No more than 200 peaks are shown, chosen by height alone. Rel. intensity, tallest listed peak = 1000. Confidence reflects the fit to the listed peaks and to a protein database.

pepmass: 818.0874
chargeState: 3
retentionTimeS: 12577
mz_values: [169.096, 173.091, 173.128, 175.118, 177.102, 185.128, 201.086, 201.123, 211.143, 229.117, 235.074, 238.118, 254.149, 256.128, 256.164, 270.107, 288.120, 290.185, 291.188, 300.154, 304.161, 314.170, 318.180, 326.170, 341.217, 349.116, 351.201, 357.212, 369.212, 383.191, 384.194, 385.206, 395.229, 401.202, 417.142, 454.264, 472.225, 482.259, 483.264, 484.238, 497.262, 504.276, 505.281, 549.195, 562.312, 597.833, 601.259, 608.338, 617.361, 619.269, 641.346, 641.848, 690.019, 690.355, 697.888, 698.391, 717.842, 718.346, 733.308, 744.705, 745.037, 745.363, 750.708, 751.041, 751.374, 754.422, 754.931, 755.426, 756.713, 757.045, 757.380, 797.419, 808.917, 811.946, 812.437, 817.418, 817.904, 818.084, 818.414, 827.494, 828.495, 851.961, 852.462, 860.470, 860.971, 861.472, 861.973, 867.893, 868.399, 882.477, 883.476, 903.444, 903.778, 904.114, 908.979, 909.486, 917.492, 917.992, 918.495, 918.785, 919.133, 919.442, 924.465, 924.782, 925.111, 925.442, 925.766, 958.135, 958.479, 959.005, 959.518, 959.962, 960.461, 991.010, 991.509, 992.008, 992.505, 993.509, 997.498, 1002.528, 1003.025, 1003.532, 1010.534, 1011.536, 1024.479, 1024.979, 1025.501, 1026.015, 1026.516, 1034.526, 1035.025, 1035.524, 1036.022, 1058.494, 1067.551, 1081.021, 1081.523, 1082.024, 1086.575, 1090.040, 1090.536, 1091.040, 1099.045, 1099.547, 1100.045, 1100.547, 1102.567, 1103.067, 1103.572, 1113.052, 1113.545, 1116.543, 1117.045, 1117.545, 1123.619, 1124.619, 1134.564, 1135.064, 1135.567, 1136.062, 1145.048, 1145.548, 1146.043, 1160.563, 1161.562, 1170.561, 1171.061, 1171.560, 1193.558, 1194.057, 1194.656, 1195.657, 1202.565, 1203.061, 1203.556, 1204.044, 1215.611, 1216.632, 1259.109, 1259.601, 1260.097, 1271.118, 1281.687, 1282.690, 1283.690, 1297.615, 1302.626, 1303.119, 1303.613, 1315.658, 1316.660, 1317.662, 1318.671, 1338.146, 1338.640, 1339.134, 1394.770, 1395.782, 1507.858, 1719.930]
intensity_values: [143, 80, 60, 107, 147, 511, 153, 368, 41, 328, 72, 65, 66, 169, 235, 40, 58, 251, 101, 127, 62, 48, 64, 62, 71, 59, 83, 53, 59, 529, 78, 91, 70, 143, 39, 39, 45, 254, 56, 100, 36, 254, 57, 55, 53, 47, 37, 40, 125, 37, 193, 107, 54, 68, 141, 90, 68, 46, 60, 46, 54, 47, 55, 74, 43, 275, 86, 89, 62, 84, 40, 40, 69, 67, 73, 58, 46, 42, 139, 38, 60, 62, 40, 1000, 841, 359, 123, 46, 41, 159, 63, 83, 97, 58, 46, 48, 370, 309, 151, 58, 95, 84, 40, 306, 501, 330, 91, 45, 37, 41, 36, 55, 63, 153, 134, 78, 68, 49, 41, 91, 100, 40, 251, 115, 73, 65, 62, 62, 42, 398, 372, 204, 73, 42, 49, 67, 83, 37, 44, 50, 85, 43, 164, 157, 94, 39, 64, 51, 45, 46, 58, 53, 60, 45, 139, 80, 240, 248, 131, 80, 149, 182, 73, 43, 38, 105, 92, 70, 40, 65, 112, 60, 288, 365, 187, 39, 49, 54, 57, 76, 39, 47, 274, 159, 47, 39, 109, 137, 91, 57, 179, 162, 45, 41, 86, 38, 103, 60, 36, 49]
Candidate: ALAESM[Oxidation]NPDLLSAIQQHISIER
ID confidence: almost certain
Modified residues: oxidation on M6
Theoretical neutral mass: 2451.2428 Da
Mass error: -1.0 ppm
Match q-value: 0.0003
Precursor neutral mass: 2451.240 Da
Order taken from the database: A1-L2, S19-I20
Fragment matches: int(AE-CO) 173.091; int(LS-CO) 173.128; y1+ 175.118; b2+ 185.128; int(AE) 201.086; int(LS) 201.123; int(DL) 229.117; int(SM[Oxidation]) 235.074; b3+ 256.164; int(AES-H2O) 270.107; int(AES) 288.120; y2+ 304.161; int(LAE) 314.170; int(PDL) 326.170; int(SM[Oxidation]N) 349.116; a4+ 357.212; b4+ 385.206; int(LAES) 401.202; y8-NH3++ 497.262; y4+ 504.276; y4+ isotope 505.281; y9++ 562.312; y10++ 597.833; b6-H2O+ 601.259; y5+ 617.361; b6+ 619.269; y11++ 641.346; y11++ isotope 641.848; y12++ 697.888; y12++ isotope 698.391; y6+ 754.422; y6+ isotope 755.426; y20+++ 756.713; y20+++ isotope 757.045; y20+++ 2nd isotope 757.380; y14++ 811.946; precursor+++ 818.084; y15-NH3++ 851.961; y15-NH3++ isotope 852.462; y15++ 860.470; y15++ isotope 860.971; y15++ 2nd isotope 861.472; y15++ 3rd isotope 861.973; y7+ 882.477; y7+ isotope 883.476; y16-NH3++ 908.979; y16-NH3++ isotope 909.486; y16++ 917.492; y16++ isotope 917.992; y16++ 2nd isotope 918.495; y17-CH4SO++ 959.005; y17++ 991.010; y17++ isotope 991.509; y17++ 2nd isotope 992.008; y17++ 3rd isotope 992.505; y18-CH4SO++ 1002.528; y18-CH4SO++ isotope 1003.025; y18-CH4SO++ 2nd isotope 1003.532; y8+ 1010.534; y8+ isotope 1011.536; y18-NH3++ 1026.015; y18-NH3++ isotope 1026.516; y18++ 1034.526; y18++ isotope 1035.025; y18++ 2nd isotope 1035.524; y18++ 3rd isotope 1036.022; y19-H2O++ 1090.040; y19-NH3++ 1090.536; y19-NH3++ isotope 1091.040; y19++ 1099.045; y19++ isotope 1099.547; y19++ 2nd isotope 1100.045; y19++ 3rd isotope 1100.547; y20-CH4SO++ 1102.567; y20-CH4SO++ isotope 1103.067; y20-CH4SO++ 2nd isotope 1103.572; y9+ 1123.619; y9+ isotope 1124.619; y20++ 1134.564; y20++ isotope 1135.064; y20++ 2nd isotope 1135.567; y20++ 3rd isotope 1136.062; y10+ 1194.656; y10+ isotope 1195.657; y11+ 1281.687; y11+ isotope 1282.690; y11+ 2nd isotope 1283.690; y12+ 1394.770; y12+ isotope 1395.782; y13+ 1507.858; y15+ 1719.930

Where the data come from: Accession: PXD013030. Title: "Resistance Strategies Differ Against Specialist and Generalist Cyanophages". Sample details: organism: Synechococcus; treatment: cyanophage infection. enzyme=trypsin. The mass spectrometer used was Q Exactive, with HCD as the fragmentation method.